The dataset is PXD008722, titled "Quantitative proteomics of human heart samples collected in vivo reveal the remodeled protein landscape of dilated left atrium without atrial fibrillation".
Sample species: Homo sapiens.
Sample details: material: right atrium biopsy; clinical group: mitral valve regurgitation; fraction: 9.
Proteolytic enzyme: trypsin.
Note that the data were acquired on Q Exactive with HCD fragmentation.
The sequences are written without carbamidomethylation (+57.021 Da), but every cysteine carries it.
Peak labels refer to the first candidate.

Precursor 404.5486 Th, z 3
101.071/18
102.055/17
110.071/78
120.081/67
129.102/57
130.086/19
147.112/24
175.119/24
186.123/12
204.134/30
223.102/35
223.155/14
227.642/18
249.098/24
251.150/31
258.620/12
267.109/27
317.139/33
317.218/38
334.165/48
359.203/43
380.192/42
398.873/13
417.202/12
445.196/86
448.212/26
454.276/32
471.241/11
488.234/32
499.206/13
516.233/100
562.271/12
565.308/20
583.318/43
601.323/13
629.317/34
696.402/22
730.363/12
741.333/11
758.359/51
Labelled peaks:
m/z 101.071: Q immonium
m/z 102.055: E immonium
m/z 110.071: H immonium
m/z 129.102: y1-H2O
m/z 130.086: y1-NH3
m/z 147.112: y1
m/z 186.123: y2-H2O
m/z 204.134: y2
m/z 223.102: b3²⁺
m/z 223.155: int HL-CO
m/z 227.642: y4²⁺
m/z 249.098: int EH-H2O
m/z 251.150: int HL
m/z 258.620: b4²⁺
m/z 267.109: int EH
m/z 317.139: b2
m/z 317.218: y3
m/z 380.192: int LEH
m/z 398.873: precursor-NH3³⁺
m/z 417.202: a3
m/z 445.196: b3
m/z 448.212: b7²⁺
m/z 454.276: y4
m/z 499.206: b4-NH3
m/z 516.233: b4
m/z 565.308: y5-H2O
m/z 583.318: y5
m/z 601.323: a5
m/z 629.317: b5
m/z 696.402: y6
m/z 730.363: a6
m/z 741.333: b6-NH3
m/z 758.359: b6
Peptide call: RCQALEHLGK, high, 99%
Elemental formula: C50H86N18O15S; Monoisotopic mass: 1210.6241 Da; Error: -0.1 ppm; Matched intensity: 81%; Bonds covered: 8 of 9; Source protein: Protein unc-45 homolog B (UNC45B, Q8IWX7); Residues: 83-92; Precursor neutral mass: 1210.624 Da; Order not shown by the fragments: R1-C2